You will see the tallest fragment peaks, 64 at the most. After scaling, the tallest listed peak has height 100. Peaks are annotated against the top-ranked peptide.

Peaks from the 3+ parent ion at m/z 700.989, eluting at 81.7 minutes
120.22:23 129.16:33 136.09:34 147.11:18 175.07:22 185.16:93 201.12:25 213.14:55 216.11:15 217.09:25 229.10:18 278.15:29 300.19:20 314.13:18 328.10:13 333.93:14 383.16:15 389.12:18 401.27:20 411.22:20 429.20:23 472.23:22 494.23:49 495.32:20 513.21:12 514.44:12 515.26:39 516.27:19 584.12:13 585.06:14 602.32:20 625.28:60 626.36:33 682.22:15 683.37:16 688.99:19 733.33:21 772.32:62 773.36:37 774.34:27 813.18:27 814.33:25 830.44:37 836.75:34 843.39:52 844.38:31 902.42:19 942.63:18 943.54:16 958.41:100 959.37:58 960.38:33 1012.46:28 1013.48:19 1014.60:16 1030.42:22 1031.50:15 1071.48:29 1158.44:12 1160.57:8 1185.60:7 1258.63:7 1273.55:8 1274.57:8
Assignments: 958.41 -> y8; 185.16 -> a2; 772.32 -> y6; 625.28 -> y5; 959.37 -> y8 M+1; 213.14 -> b2; 843.39 -> y7; 494.23 -> y4; 773.36 -> y6 M+1; 836.75 -> y15++; 129.16 -> y1-H2O; 844.38 -> y7 M+1; 1071.48 -> y9; 278.15 -> y2; 1012.46 -> b10-H2O; 120.22 -> F immonium; 429.20 -> b4; 1030.42 -> b10; 472.23 -> b9++; 411.22 -> b4-H2O; 300.19 -> b3; 401.27 -> a4; 495.32 -> y4 M+1; 1013.48 -> b10-H2O M+1; 147.11 -> y1; 389.12 -> y3-H2O; 1031.50 -> b10 M+1; 1158.44 -> y10; 1273.55 -> y11; 1258.63 -> b12
Rank 1: VLSEPSSQDSLDAFMSEMK (99%)
Mods: none; Theoretical neutral mass: 2099.9391 Da; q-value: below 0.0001; Protein: Solute carrier family 4 (anion exchanger), member 1, adaptor protein (Slc4a1ap, E9PX68); Location: 472-490; Organism: Mus musculus; Measured neutral mass: 2099.945 Da; Residues the ladder does not order: V1-L2, P5-Q8, S16-E17

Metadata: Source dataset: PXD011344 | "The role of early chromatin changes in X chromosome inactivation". Biological source: Mus musculus. Sample conditions: strain: TX1072 female embryonic stem cell line or derived clone; material: embryonic stem cell nuclear extract; extract: anti-FLAG immunoprecipitation, on-bead digest. Protein digestion was performed with trypsin. MS2 spectra: HCD, acquired on Orbitrap Fusion. Expect fragment mass errors of up to 0.5 m/z.